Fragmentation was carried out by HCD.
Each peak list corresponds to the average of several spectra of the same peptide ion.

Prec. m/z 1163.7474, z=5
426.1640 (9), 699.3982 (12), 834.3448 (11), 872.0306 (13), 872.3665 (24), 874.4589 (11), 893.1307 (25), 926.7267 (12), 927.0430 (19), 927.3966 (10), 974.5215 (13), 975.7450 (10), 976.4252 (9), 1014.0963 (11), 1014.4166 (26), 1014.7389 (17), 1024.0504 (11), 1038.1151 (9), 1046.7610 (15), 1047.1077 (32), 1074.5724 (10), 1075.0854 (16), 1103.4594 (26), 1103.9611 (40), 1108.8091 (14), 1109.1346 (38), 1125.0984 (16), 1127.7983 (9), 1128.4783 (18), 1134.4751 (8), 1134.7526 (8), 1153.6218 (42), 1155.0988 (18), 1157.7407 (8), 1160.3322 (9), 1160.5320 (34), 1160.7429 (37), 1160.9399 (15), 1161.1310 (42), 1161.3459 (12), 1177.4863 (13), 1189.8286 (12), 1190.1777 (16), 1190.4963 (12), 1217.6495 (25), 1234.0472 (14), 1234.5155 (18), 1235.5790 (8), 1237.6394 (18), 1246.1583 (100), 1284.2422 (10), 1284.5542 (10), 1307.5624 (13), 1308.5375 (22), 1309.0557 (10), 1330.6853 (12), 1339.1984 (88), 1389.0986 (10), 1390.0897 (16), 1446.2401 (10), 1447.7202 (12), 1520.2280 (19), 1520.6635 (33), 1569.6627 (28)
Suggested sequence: VTNMDPADTATYYC(+57.02)ARDM(+15.99)IFNFYFDVWGQGTTVTVSSASTKGPSVFPLAPSSK
Certainty: 45%
Alternatives: VTNM(+15.99)DPADTATYYC(+57.02)ARDMIFNFYFDVWGQGTTVTVSSASTKGPSVFPLAPSSK (confidence 40%); VTNMDP(+15.99)ADTATYYC(+57.02)ARDMIFNFYFDVWGQGTTVTVSSASTKGPSVFPLAPSSK (confidence 5%)
Localization is not certain.
Fragment matches, taking the likeliest candidate: int YFD = 426.1640, y7 = 699.3982, y18++ = 874.4589, y27+++ = 893.1307, b9-H2O = 927.3966, y20++ = 974.5215, y21++ = 1024.0504, y22++ = 1074.5724, y22++ isotope = 1075.0854, b19++ = 1103.4594, b19++ isotope = 1103.9611, y23++ = 1125.0984, y24++ = 1153.6218, parent-NH3^5 = 1160.3322, parent-NH3^5 isotope = 1160.5320, parent-NH3^5 2nd isotope = 1160.7429, parent-NH3^5 3rd isotope = 1160.9399, y25++ = 1217.6495, b21++ = 1234.0472, y26-NH3++ = 1237.6394, y26++ = 1246.1583, b22++ = 1307.5624, y27-NH3++ = 1330.6853, y27++ = 1339.1984, b23++ = 1389.0986, y29++ = 1446.2401, b26++ = 1569.6627